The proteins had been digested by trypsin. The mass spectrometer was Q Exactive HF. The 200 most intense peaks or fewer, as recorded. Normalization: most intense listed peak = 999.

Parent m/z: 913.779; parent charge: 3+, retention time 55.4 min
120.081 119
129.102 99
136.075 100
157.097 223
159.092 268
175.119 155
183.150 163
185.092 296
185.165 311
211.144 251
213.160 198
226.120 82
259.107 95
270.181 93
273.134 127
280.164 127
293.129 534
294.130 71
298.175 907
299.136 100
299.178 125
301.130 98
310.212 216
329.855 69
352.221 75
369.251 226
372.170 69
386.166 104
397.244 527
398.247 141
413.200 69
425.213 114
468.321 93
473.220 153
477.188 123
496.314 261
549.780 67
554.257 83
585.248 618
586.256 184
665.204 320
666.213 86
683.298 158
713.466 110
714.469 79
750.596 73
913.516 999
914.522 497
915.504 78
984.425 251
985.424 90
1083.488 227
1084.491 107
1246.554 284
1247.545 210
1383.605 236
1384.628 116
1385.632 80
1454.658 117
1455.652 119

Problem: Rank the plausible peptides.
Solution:
1) SPLVVLGAPSNSYAHYVATEEEYSR 99%

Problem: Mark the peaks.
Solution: 136.075 (imm. Y), 157.097 (a2+), 175.119 (y1+), 183.150 (PL-CO internal), 185.092 (b2+), 185.165 (LV-CO internal), 211.144 (PL internal), 213.160 (LV internal), 226.120 (GAP internal), 270.181 (a3+), 273.134 (HY-CO internal), 280.164 (b3-H2O+), 298.175 (b3+), 299.136 (PSN internal), 299.178 (b3+ M+1), 301.130 (HY internal), 310.212 (PLV internal), 369.251 (a4+), 386.166 (PSNS internal), 397.244 (b4+), 398.247 (b4+ M+1), 425.213 (y3+), 496.314 (b5+), 554.257 (y4+), 683.298 (y5+), 984.425 (y8+), 985.424 (y8+ M+1), 1083.488 (y9+), 1084.491 (y9+ M+1), 1246.554 (y10+), 1383.605 (y11+), 1454.658 (y12+), 1455.652 (y12+ M+1)

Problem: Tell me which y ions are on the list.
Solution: y1, y3, y4, y5, y8, y9, y10, y11 and y12.

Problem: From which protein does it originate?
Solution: Neutral ceramidase (ALT_8470, A0AAN5YWB9, Aspergillus lentulus), residues 537 to 561; it is shared, with other genes numbering 2.

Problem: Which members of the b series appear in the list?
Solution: b2, b3, b4 and b5.

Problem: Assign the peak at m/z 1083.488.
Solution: That peak, m/z 1083.488, is y9+: the last 9 residues (VATEEEYSR), charge 1+.